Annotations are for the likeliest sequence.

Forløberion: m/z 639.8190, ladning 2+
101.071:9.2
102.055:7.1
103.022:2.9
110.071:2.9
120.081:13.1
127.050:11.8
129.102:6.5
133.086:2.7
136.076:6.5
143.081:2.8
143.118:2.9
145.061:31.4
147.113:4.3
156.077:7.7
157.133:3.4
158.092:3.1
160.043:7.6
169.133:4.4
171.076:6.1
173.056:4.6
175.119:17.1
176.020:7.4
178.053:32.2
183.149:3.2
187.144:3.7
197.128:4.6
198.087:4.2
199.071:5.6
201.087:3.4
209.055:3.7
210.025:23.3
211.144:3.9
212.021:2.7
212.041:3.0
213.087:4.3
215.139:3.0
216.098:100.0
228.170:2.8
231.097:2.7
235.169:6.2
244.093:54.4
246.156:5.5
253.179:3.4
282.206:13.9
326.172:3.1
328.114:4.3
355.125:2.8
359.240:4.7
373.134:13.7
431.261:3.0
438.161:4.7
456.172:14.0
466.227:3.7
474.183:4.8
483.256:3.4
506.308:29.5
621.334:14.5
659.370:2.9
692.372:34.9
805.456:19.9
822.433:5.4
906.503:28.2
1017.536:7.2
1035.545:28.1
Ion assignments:
m/z 175.119: y1
m/z 246.156: y2
m/z 359.240: y3
m/z 506.308: y4
m/z 621.334: y5
m/z 692.372: y6
m/z 805.456: y7
m/z 906.503: y8
m/z 1035.545: y9
m/z 173.056: b1
m/z 244.093: b2
m/z 373.134: b3
m/z 474.183: b4
m/z 158.092: y1-NH3
m/z 1017.536: y9-H2O
m/z 355.125: b3-H2O
m/z 456.172: b4-H2O
m/z 145.061: a1
m/z 216.098: a2
m/z 187.144: TL-CO internal
m/z 197.128: TL-H2O internal
m/z 201.087: AE internal
m/z 213.087: ET-H2O internal
m/z 215.139: TL internal
m/z 231.097: ET internal
m/z 102.055: Imm-E
m/z 120.081: Imm-F
Sequence: (+57.02)-DAETLADFLAR (80%); or D(+57.02)AETLADFLAR (5%)

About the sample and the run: The sample is from Macrostomum lignano. Peptides were generated by digestion with trypsin. Mass spectrometer: Q Exactive. Fragmentation method: HCD.